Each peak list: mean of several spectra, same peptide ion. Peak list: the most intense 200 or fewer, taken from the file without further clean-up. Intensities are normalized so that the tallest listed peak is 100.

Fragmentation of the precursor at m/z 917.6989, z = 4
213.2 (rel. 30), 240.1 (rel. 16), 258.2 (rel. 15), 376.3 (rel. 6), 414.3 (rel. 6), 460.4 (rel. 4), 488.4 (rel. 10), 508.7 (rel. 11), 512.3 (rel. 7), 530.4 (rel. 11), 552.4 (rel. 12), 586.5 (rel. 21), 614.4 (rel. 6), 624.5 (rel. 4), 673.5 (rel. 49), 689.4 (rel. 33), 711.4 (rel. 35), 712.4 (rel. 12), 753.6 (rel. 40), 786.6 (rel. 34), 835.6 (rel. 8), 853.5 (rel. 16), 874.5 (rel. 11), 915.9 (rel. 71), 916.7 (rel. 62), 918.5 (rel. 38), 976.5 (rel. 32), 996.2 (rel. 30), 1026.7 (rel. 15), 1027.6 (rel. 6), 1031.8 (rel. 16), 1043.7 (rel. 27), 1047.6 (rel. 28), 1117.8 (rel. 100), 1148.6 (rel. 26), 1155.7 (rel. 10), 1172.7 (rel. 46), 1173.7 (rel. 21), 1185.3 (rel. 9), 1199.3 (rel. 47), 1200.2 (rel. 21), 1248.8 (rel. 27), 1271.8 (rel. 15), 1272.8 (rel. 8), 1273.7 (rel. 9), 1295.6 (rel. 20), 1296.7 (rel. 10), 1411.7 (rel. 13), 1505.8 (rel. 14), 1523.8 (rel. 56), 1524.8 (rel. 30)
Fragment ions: 586.5: y5 | 673.5: y6 +S | 786.6: y7 +L | 1043.7: y9 +QE | 1172.7: y10 +E | 1271.8: y11 +V | 552.4: b5 | 853.5: b8 +AET | 1273.7: b12 | 1523.8: b14 +SY | 996.2: b18^2+ | 1031.8: b19^2+ +A | 1117.8: b21^2+ +GD | 1199.3: b22^2+ +Y | 1248.8: b23^2+ +V | 1026.7: y9-NH3 | 1155.7: y10-NH3 | 835.6: b8-H2O | 1047.6: b10-H2O | 1505.8: b14-H2O | 1027.6: y9-NH3 isotope | 1173.7: y10 isotope | 1272.8: y11 isotope | 1524.8: b14 isotope
Matches:
* PLGHFAETPDAHSYPPIC(+57.02)AGDYVEQELSVINLK (0.90)
PTMs: carbamidomethylation on C18 | Monoisotopic mass: 3666.7664 Da | Intensity explained: 54%

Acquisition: The sample analysed here came from Zea mays. Spectra were acquired by HCD fragmentation. MS2 resolution: low (0.5 m/z tolerance).